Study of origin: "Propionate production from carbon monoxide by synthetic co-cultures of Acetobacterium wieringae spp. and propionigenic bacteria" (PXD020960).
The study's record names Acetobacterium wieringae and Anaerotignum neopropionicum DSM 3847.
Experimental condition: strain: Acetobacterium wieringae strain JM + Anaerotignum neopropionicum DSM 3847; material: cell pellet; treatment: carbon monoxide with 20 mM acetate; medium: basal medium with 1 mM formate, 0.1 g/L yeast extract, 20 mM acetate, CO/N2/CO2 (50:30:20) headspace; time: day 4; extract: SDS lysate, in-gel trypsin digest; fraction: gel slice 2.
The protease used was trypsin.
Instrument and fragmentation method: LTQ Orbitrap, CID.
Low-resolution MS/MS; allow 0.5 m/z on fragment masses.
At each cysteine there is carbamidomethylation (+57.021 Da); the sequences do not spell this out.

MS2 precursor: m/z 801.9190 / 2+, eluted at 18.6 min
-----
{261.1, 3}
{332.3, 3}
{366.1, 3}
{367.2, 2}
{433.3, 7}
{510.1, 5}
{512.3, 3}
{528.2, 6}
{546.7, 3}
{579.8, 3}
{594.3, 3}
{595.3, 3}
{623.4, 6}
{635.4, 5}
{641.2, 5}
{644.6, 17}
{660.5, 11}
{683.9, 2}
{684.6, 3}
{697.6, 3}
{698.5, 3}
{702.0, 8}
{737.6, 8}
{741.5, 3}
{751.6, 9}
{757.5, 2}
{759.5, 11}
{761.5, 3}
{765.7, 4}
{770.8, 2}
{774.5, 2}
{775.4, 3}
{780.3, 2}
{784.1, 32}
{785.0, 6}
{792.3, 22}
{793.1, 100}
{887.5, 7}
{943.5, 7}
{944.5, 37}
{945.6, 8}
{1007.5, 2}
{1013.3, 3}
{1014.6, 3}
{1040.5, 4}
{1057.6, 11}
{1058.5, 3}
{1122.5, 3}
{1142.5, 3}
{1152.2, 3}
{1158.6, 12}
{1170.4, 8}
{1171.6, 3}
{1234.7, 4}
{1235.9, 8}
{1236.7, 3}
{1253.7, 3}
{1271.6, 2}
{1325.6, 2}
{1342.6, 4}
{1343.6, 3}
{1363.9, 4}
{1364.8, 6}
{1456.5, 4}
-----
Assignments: 261.1 (y2) | 332.3 (y3) | 433.3 (y4) | 660.5 (y6) | 759.5 (y7) | 887.5 (y8) | 944.5 (y9) | 1158.6 (y11) | 579.8 (y11++) | 644.6 (y12++) | 702.0 (y13++) | 737.6 (y14++) | 943.5 (b9) | 1170.4 (b11) | 1271.6 (b12) | 1342.6 (b13) | 741.5 (y7-H2O) | 641.2 (b6-H2O) | 1253.7 (b12-H2O) | 1325.6 (b13-NH3) | 1057.6 (b10 or y10) | 793.1 (precursor-H2O++) | 945.6 (y9 M+1) | 1171.6 (b11 M+1) | 1343.6 (b13 M+1)
Putative peptide: EADETLGKVNITANK
Confidence in the match: very strong, 99%
Formula: C67H115N19O26
Intensity explained: 60%
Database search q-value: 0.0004
Protein match: Serine hydroxymethyltransferase (glyA, A0A5D0WWH9)
Residues: 328-342
Neutral mass: 1601.823 Da
Order not fixed by the main ion series: T5-L6, N10-I11, N14-K15